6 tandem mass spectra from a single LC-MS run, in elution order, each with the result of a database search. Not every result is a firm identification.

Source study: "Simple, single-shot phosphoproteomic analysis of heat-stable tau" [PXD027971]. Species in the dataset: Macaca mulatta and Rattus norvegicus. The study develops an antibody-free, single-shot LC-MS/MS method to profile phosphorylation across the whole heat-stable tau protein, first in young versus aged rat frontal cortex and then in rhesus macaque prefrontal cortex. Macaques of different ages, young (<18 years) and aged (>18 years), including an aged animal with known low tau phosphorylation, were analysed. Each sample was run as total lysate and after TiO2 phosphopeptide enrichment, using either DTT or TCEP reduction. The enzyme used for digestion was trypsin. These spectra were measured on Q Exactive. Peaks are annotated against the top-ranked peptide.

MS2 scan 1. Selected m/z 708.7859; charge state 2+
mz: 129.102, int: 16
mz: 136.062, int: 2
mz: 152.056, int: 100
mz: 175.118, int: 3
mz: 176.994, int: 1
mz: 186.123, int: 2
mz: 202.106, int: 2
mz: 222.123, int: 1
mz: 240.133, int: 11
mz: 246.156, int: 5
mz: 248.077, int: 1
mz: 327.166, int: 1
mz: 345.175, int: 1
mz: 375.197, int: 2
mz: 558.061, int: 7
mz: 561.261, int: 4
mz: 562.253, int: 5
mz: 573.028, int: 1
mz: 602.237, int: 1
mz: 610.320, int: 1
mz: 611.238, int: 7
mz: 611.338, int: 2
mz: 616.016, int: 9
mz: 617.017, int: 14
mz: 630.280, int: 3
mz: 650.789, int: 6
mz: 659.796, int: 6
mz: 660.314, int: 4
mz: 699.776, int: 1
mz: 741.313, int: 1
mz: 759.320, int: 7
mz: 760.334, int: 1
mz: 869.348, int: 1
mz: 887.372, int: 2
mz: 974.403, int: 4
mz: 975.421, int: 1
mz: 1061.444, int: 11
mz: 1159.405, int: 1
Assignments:
175.118  y1+
240.133  b2-H2O+
246.156  y2+
327.166  b3-H2O+
345.175  b3+
375.197  y3+
561.261  y5+
630.280  y6-H3PO4+
659.796  precursor-H3PO4++
699.776  precursor-H2O++
759.320  y7-H3PO4+
1061.444  y10-H3PO4+
Best hit: EKSSQES[+79.9663]GEEAR - 95%
PTMs: phosphorylation on S7 | Chemical formula: C51H86N17O28P | Monoisotopic mass: 1415.5566 Da

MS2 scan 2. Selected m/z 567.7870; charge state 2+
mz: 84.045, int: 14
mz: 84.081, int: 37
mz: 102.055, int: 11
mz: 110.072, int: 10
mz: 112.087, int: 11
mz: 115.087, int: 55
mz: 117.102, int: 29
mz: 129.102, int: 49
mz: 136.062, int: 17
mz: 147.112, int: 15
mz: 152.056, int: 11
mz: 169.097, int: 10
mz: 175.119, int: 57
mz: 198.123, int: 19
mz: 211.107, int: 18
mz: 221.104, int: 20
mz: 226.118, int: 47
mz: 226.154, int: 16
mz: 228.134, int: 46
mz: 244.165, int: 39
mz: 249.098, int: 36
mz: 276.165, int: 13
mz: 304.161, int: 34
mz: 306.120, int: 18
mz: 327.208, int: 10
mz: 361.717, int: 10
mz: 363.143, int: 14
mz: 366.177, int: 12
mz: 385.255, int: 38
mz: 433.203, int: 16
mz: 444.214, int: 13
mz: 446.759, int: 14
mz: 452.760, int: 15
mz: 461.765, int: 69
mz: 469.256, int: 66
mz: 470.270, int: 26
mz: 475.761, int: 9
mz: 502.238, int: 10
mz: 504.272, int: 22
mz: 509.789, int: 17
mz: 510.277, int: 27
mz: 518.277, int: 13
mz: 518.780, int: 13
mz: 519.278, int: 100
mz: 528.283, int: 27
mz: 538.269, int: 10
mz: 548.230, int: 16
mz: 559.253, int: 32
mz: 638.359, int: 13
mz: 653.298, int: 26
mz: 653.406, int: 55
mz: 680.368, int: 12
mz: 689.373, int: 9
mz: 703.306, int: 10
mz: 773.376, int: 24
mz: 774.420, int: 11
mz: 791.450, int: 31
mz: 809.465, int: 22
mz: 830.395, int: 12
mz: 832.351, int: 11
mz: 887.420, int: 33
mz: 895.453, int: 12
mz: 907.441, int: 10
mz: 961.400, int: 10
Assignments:
84.045  immonium Q-NH3
84.081  immonium K-NH3
112.087  immonium R-NH3
129.102  y1-H2O+
147.112  y1+
211.107  b2-NH3+
228.134  b2+
327.208  y6++
361.717  y7-H3PO4++
653.406  y6+
809.465  y8-H3PO4+
832.351  b8+
907.441  y8+
Best hit: VQSS[+79.9663]PPVGRK - 98%
PTMs: phosphorylation on S4 | Chemical formula: C45H80N15O17P | Monoisotopic mass: 1133.5594 Da

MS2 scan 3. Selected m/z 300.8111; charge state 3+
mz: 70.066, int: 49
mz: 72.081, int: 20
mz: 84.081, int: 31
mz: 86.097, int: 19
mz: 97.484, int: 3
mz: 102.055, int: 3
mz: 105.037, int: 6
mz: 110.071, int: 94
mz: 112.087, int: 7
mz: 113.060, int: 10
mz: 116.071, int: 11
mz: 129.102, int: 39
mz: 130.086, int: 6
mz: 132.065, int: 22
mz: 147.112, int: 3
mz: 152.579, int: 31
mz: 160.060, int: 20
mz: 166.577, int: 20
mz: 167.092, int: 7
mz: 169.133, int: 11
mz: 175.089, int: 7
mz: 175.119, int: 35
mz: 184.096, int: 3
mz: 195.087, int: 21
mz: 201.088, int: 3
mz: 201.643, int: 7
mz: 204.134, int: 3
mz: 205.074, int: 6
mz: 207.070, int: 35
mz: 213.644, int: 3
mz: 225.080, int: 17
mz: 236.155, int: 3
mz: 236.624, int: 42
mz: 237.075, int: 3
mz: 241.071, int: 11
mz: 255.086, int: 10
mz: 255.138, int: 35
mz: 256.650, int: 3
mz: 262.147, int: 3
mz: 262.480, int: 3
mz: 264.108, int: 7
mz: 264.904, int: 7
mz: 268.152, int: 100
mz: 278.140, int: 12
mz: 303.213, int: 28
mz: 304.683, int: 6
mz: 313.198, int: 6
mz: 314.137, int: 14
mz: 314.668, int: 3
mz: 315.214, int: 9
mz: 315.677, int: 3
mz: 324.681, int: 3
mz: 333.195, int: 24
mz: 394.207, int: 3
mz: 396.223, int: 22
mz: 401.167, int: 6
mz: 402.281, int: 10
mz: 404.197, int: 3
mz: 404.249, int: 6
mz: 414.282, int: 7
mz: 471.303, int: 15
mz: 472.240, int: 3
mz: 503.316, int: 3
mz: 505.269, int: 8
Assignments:
72.081  immonium V
84.081  immonium K-NH3
110.071  immonium H
112.087  immonium R-NH3
166.577  b3++
167.092  a2+
175.119  y1+
195.087  b2+
201.088  b4-H3PO4++
201.643  y3++
236.155  y4-H3PO4++
241.071  b4-H2O++
268.152  precursor-H3PO4+++
303.213  y2+
304.683  y5-H3PO4++
314.137  b3-H2O+
314.668  b6-H3PO4++
333.195  y6-H3PO4++
401.167  b4-H3PO4+
402.281  y3+
471.303  y4-H3PO4+
Best hit: HGHS[+79.9663]VKR - 99%
PTMs: phosphorylation on S4 | Chemical formula: C34H58N15O12P | Monoisotopic mass: 899.4127 Da

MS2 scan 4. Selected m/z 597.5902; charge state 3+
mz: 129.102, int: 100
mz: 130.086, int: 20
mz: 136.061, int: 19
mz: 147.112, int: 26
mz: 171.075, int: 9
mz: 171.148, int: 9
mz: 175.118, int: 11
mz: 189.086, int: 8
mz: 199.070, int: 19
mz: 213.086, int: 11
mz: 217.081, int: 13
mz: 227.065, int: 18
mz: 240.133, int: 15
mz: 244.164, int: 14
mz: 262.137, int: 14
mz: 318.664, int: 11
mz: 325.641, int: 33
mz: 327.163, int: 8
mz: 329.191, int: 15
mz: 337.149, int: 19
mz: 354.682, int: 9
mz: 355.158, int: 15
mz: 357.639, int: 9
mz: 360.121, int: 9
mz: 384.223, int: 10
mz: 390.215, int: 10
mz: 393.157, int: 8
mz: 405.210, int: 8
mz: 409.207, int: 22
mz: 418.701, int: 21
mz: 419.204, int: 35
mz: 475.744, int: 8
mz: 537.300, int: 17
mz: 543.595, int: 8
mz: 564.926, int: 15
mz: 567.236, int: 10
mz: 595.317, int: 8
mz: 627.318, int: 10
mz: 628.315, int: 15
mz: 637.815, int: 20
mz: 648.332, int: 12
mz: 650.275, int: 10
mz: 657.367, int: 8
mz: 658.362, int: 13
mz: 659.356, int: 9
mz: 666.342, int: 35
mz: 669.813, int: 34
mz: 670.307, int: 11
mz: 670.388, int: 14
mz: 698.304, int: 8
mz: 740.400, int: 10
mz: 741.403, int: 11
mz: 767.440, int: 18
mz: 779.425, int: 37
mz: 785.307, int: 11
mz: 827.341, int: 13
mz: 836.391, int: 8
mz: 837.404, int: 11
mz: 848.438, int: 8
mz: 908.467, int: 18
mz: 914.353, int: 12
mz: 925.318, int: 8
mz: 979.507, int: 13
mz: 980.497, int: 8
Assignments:
129.102  y1-H2O+
130.086  y1-NH3+
147.112  y1+
227.065  b2-H3PO4+
262.137  y2+
355.158  b3-H3PO4+
357.639  b6-H3PO4++
360.121  internal PDM[+15.9949]
390.215  y6++
393.157  b7-H3PO4++
405.210  internal EKF
409.207  y3+
537.300  y4+
564.926  precursor-H3PO4+++
567.236  b5-H3PO4+
637.815  y11-CH4SO++
648.332  y5-H2O+
666.342  y5+
669.813  y11++
779.425  y6+
785.307  b7-H3PO4+
908.467  y7+
914.353  b8-H3PO4+
979.507  y8+
Best hit: [+42.0106]-S[+79.9663]DKPDM[+15.9949]AEIEKFDK - 99%
PTMs: acetylation on the N-terminus, phosphorylation on S1 and oxidation on M6 | Chemical formula: C73H116N17O31PS | Monoisotopic mass: 1789.7481 Da

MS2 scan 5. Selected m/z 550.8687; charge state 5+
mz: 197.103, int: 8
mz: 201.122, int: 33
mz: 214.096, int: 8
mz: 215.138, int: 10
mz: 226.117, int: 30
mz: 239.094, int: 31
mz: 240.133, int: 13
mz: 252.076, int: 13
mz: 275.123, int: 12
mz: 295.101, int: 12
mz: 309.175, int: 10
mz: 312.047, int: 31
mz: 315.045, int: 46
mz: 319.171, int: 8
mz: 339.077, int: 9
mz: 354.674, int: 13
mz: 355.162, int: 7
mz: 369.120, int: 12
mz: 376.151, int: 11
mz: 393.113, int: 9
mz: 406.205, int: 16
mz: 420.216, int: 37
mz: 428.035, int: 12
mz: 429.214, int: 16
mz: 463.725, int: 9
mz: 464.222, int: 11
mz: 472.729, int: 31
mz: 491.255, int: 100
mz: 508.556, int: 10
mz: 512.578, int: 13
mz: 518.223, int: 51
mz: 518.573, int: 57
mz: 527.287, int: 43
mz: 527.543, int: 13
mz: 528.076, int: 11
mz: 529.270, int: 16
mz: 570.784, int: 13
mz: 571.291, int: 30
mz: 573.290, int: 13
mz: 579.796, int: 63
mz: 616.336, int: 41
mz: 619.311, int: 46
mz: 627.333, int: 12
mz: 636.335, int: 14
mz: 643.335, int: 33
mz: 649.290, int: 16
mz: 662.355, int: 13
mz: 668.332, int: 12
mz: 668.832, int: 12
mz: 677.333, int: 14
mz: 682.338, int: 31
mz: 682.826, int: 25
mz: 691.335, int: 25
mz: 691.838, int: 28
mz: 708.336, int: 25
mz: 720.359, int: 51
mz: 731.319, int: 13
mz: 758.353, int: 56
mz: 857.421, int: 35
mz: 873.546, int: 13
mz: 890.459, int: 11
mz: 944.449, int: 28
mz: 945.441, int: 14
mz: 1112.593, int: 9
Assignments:
240.133  b2-H2O+
319.171  y3+
355.162  b3-H2O+
393.113  internal QS[+79.9663]P
420.216  y4+
429.214  y8++
463.725  y9-H2O++
472.729  y9++
491.255  y5+
529.270  b4+
570.784  y11-H2O++
579.796  y11++
619.311  y6+
627.333  y12-H2O++
636.335  y12++
691.335  b12-H3PO4++
691.838  b12-H3PO4++ isotope
720.359  y7+
731.319  b12-H2O++
857.421  y8+
944.449  y9+
Best hit: EKDRQS[+79.9663]PLHGNHITISHTQATGSR - 90%
PTMs: phosphorylation on S6 | Chemical formula: C110H181N40O41P | Monoisotopic mass: 2749.3046 Da

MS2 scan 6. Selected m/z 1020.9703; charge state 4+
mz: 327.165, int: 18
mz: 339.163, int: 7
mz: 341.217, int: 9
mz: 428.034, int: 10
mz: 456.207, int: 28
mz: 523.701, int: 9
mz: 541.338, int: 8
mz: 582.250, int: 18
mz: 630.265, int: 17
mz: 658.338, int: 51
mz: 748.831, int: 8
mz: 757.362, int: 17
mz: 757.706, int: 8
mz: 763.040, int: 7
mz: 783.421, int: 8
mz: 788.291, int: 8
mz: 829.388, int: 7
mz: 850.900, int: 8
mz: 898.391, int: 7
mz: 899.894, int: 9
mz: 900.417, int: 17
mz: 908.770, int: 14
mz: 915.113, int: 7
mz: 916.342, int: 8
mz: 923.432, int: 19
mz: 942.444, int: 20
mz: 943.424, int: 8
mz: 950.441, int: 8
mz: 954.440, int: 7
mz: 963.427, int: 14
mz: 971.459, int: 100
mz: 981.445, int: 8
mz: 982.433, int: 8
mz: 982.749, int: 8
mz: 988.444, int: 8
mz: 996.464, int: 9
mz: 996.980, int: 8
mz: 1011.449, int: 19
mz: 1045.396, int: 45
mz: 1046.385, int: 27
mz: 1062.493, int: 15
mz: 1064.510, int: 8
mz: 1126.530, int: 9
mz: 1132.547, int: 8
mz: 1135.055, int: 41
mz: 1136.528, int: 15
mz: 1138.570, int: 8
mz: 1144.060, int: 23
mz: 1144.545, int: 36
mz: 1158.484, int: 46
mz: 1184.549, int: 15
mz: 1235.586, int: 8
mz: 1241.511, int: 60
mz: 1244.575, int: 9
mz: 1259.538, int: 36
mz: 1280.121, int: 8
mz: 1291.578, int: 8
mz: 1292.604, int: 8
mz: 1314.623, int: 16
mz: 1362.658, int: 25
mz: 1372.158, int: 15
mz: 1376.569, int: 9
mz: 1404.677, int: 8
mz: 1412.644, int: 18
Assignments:
327.165  internal PSAA
456.207  internal PSAAE
630.265  b10++
658.338  y6+
748.831  b13-H2O++
757.362  y19+++
788.291  b6+
898.391  y15-NH3++
954.440  b17-NH3++
996.464  precursor-H3PO4++++
1011.449  b18-H2O++
1045.396  b8+
1126.530  b20-NH3++
1135.055  y20-H3PO4++
1158.484  b9+
1241.511  b10-H2O+
1259.538  b10+
1362.658  y25-H3PO4++
Best hit: MEFHDQQELTPSAAEPLDTKEEESEKQS[+79.9663]KPGEDLK - 35%; MEFHDQQELTPSAAEPLDTKEEES[+79.9663]EKQSKPGEDLK - 10%; MEFHDQQELTPS[+79.9663]AAEPLDTKEEESEKQSKPGEDLK - 10%; something unlisted - 45%
The doubt is over which residue is modified.